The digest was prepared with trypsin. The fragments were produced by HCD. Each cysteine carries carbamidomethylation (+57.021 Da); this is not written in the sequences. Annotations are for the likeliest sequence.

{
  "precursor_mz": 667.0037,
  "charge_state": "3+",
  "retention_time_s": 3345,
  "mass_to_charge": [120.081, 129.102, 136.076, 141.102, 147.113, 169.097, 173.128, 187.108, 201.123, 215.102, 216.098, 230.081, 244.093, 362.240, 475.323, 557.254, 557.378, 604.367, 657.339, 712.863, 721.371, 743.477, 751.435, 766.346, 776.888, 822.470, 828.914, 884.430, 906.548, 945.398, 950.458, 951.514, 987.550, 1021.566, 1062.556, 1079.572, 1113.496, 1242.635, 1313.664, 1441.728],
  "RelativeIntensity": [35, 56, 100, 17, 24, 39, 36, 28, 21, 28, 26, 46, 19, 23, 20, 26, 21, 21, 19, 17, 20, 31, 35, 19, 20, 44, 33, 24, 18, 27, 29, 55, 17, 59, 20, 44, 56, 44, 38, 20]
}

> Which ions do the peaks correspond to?
147.11	y1 +K
362.24	y3 +SK
475.32	y4 +I
604.37	y5 +E
751.44	y6 +F
822.47	y7 +A
951.51	y8 +E
1079.57	y9 +Q
1242.64	y10 +Y
1313.66	y11 +A
657.34	y11++
1441.73	y12 +Q
721.37	y12++
828.91	y14++ +SQ
950.46	y16++ +DQ
215.10	b2 +VD
129.10	y1-H2O
776.89	y13-NH3++
884.43	y15-NH3++
187.11	a2
173.13	int(IS-CO)
201.12	int(IS)
216.10	int(QS)
244.09	int(DQ)
120.08	imm. F
136.08	imm. Y

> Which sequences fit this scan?
VDQSQQAYQEAFEISKK (0.90)